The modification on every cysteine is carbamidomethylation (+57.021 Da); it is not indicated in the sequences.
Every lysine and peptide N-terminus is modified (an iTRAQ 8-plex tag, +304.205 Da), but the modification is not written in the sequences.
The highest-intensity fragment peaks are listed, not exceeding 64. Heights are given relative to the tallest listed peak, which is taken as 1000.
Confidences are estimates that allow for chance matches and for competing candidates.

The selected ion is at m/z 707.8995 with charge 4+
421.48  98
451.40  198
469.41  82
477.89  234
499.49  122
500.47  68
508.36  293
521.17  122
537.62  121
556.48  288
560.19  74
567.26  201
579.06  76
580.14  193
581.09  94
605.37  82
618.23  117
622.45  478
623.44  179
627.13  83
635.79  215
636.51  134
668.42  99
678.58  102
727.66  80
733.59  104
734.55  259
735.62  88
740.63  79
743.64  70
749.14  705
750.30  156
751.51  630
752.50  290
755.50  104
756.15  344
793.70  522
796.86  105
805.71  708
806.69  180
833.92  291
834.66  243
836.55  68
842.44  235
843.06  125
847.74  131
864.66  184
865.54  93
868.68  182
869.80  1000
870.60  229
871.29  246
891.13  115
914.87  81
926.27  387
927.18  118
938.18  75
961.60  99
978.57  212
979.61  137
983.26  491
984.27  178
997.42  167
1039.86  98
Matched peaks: 451.40 -> y1 | 508.36 -> y2 | 622.45 -> y3 | 751.51 -> y4 | 864.66 -> y5 | 978.57 -> y6 | 938.18 -> y15++ | 421.48 -> b5++ | 477.89 -> b6++ | 579.06 -> b8++ | 749.14 -> b11++ | 805.71 -> b12++ | 833.92 -> b13++ | 869.80 -> b14++ | 926.27 -> b15++ | 983.26 -> b16++ | 1039.86 -> b17++ | 605.37 -> y3-NH3 | 961.60 -> y6-NH3 | 623.44 -> y3 13C | 752.50 -> y4 13C | 865.54 -> y5 13C | 979.61 -> y6 13C
Hits:
* GHLDNISN[+0.9840]NLLIGAINIENGK (55%)
* GHLDNISNN[+0.9840]LLIGAINIENGK (25%)
* GHLDN[+0.9840]ISNNLLIGAINIENGK (15%)

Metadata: Sample organism: Rattus rattus. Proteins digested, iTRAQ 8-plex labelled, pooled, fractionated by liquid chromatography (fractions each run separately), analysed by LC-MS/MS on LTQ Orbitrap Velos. Sample conditions: material: INS-1E insulinoma cells; strain: INS-1E. Enzymatic digestion was performed using trypsin. MS instrument: LTQ Orbitrap Velos | fragmentation: CID. The fragment scans are low resolution (about ±0.5 m/z).